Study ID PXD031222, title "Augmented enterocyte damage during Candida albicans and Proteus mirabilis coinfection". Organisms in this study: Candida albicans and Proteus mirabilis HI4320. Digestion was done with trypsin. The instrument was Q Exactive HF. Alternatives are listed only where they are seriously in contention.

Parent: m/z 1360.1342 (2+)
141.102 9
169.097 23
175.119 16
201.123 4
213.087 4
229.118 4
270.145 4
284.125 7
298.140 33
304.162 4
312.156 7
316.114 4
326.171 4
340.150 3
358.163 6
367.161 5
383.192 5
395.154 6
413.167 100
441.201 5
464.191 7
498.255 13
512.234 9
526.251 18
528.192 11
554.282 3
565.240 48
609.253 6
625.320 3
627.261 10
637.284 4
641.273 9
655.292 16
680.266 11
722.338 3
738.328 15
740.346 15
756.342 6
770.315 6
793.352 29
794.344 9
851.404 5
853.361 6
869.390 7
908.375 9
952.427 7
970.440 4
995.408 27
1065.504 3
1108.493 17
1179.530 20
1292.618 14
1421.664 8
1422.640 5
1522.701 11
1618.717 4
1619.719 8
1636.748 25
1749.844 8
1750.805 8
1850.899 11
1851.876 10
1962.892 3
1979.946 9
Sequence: VDPAEDIETINTELALSDLDTC[Carbamidomethyl]ER
Certainty: 99%
Other contenders: nothing close
Formula: C112H183N29O47S
Calculated monoisotopic mass: 2718.2542 Da
Precursor error: -0.1 ppm
Bonds covered: 21 of 23
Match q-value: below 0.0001
From protein: Ribosome-binding ATPase YchF (engD, B4EVR0)
Protein positions: 119-142
Protein's organism: Proteus mirabilis
Measured neutral mass: 2718.254 Da
Fragment assignments:
mz,ion
141.102,internal PA-28
169.097,internal PA
175.119,y1
201.123,internal LS
213.087,internal DP
229.118,internal DI
284.125,internal DPA
298.140,internal PAE
304.162,y2
312.156,b3
316.114,internal AED
340.150,internal EDI-18
358.163,internal EDI
383.192,b4
413.167,internal DPAE
464.191,y3
512.234,b5
526.251,internal PAEDI
565.240,y4
609.253,b6-18
627.261,b6
655.292,internal PAEDIE
680.266,y5
722.338,b7-18
740.346,b7
793.352,y6
869.390,b8
908.375,y7
952.427,b9-18
970.440,b9
995.408,y8
1065.504,b10-18
1108.493,y9
1179.530,y10
1292.618,y11
1421.664,y12
1522.701,y13
1619.719,y14-17
1636.748,y14
1749.844,y15
1850.899,y16
1962.892,y17-17